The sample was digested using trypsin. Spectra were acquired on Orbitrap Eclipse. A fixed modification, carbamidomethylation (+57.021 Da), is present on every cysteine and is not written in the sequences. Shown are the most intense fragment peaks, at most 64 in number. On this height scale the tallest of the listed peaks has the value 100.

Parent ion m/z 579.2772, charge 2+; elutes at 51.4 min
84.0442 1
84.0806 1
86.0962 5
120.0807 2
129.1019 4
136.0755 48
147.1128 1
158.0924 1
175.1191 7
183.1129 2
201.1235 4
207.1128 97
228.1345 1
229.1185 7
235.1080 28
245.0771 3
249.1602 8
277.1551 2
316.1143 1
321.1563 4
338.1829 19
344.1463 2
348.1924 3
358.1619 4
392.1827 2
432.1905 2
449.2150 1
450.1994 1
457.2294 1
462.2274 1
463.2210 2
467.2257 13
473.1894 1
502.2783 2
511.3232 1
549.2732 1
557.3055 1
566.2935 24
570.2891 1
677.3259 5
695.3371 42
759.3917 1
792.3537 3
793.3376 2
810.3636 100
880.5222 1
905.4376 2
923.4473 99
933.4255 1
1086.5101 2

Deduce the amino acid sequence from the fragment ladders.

From precursor m/z 579.2772 and charge 2+, the neutral mass comes to 1156.540 Da.

y series, read from the C-terminus, beginning at water plus a proton (19.018):
y1 175.1191: +156.1013 = R
y2 338.1829: +163.0638 = Y
y3 467.2257: +129.0428 = E
y4 566.2935: +99.0678 = V
y5 695.3371: +129.0436 = E
y6 810.3636: +115.0265 = D
y7 923.4473: +113.0837 = L/I
y8 1086.5101: +163.0628 = Y
From the final y ion to the whole peptide (MH+): 71.04 = A

The b series is read from the N-terminus and starts from a proton (1.007):
b2 235.1080: +234.1007 = tentatively A + Y, or F + S, or H + P, order unknown
b3 348.1924: +113.0844 = L/I
b4 463.2210: +115.0286 = D

The spectrum is assigned to AYLDEVEYR, calculated mass 1156.540 Da. Caveat: nothing in these steps tells L from I.

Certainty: 99%
Identified fragments: 84.0442 -> imm(E-H2O); 86.0962 -> imm(L/I); 136.0755 -> imm(Y); 158.0924 -> y1-NH3; 175.1191 -> y1; 201.1235 -> int. LD-CO; 207.1128 -> a2; 229.1185 -> int. LD; 235.1080 -> b2; 245.0771 -> int. DE; 249.1602 -> int. YL-CO; 277.1551 -> int. YL; 321.1563 -> y2-NH3; 338.1829 -> y2; 344.1463 -> int. DEV; 348.1924 -> b3; 358.1619 -> int. LDE; 392.1827 -> int. YLD; 449.2150 -> y3-H2O; 450.1994 -> y3-NH3; 457.2294 -> int. LDEV; 462.2274 -> y7²⁺; 463.2210 -> b4; 467.2257 -> y3; 473.1894 -> int. DEVE; 549.2732 -> y4-NH3; 566.2935 -> y4; 677.3259 -> y5-H2O; 695.3371 -> y5; 792.3537 -> y6-H2O; 793.3376 -> y6-NH3; 810.3636 -> y6; 905.4376 -> y7-H2O; 923.4473 -> y7; 1086.5101 -> y8